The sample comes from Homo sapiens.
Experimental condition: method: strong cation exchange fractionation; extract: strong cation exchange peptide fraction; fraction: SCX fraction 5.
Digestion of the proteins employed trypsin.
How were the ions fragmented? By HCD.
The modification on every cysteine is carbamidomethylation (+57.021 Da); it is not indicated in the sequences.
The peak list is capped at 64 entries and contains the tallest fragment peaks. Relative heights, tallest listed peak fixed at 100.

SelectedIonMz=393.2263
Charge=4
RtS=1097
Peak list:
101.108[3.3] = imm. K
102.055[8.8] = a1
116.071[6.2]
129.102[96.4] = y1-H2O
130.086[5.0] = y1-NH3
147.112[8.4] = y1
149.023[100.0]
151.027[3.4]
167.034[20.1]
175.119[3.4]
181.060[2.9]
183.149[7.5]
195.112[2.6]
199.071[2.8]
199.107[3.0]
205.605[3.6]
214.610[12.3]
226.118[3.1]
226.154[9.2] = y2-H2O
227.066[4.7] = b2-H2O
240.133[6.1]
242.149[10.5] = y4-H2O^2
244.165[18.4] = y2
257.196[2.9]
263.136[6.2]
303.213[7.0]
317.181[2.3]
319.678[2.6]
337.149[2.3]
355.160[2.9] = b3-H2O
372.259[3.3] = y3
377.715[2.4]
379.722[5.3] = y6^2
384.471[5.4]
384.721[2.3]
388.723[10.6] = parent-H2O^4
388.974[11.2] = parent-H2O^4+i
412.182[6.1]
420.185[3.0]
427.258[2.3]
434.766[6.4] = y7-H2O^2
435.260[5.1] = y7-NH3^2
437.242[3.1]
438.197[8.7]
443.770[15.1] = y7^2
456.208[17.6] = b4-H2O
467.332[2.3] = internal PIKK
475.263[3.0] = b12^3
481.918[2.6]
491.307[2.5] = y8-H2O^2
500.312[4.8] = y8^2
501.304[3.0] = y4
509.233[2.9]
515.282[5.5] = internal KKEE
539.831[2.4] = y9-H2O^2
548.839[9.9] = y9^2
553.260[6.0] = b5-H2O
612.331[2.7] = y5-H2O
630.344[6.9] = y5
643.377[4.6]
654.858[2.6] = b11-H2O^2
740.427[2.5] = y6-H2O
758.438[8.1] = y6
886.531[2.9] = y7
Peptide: EDKTPIKKEEKPK
Confidence in the match: firm
Calculated monoisotopic mass: 1568.8774 Da; Precursor mass error: -0.8 ppm; From protein: Microtubule-associated protein 1B (MAP1B, P46821); Species: Homo sapiens; Stretches of unproven order: E1-T4